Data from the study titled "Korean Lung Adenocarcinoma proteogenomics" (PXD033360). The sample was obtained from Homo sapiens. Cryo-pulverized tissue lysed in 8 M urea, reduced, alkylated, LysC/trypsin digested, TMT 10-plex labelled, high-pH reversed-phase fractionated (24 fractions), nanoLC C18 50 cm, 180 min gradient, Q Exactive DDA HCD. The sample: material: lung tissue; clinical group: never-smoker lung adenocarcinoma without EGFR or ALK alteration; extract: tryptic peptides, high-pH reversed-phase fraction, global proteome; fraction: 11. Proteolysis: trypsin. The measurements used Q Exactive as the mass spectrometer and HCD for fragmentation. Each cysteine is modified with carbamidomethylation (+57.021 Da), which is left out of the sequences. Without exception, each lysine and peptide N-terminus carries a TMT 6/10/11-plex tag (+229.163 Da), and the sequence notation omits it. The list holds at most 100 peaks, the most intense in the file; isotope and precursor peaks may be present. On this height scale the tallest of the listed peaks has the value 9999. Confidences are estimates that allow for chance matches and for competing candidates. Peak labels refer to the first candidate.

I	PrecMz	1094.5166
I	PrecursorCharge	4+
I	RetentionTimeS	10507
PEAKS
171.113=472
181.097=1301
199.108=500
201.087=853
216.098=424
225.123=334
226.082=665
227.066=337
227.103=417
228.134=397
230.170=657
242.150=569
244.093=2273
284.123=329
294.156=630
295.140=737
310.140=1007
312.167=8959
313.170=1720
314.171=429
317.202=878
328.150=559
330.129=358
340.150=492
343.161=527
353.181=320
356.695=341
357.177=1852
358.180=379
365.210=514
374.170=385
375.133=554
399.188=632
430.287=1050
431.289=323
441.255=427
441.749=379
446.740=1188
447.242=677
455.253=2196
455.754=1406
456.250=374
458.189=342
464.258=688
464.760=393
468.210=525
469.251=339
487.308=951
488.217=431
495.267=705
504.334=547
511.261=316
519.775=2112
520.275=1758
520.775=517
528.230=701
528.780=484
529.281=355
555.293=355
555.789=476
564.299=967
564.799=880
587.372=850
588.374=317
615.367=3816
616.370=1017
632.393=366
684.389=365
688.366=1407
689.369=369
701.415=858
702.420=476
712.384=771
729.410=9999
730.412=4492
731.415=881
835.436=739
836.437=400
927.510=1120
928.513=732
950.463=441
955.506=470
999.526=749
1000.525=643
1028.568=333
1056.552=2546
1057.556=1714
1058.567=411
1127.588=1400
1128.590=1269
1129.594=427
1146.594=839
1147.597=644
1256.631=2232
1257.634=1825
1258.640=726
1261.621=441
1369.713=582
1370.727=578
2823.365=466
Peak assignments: b1 +S at 317.202 | b2 +L at 430.287 | b3 +G at 487.308 | b4 +Q at 615.367 | b5 +N at 729.410 | b7 +PT at 927.510 | b8 +E at 1056.552 | b9 +A at 1127.588 | b10 +E at 1256.631 | b11 +L at 1369.713 | b5-NH3 at 712.384 | a4 at 587.372 | a5 at 701.415 | internal PTE-H2O at 310.140 | internal AEL at 314.171 | internal PTE at 328.150 | internal EAE at 330.129 | internal FPE at 374.170 | internal PTEA at 399.188 | internal PTEAE at 528.230 | intact tag at 230.170 | b2+i at 431.289 | a4+i at 588.374 | b4+i at 616.370 | a5+i at 702.420 | b5+i at 730.412 | b5+2i at 731.415 | b7+i at 928.513 | b8+i at 1057.556 | b8+2i at 1058.567 | b9+i at 1128.590 | b9+2i at 1129.594 | b10+i at 1257.634 | b10+2i at 1258.640 | b11+i at 1370.727
Shortlist:
- SLGQNPTEAELRDMMSEIDRDGNGTVDFPEFLGM(ox)MAR | very low, 25%
- SLGQNPTEAELRDMMSEIDRDGNGTVDFPEFLGMM(ox)AR | very low, 25%
- SLGQNPTEAELRDMM(ox)SEIDRDGNGTVDFPEFLGMMAR | very low, 20%
- SLGQNPTEAELRDM(ox)MSEIDRDGNGTVDFPEFLGMMAR | very low, 20%
Taxon: Homo sapiens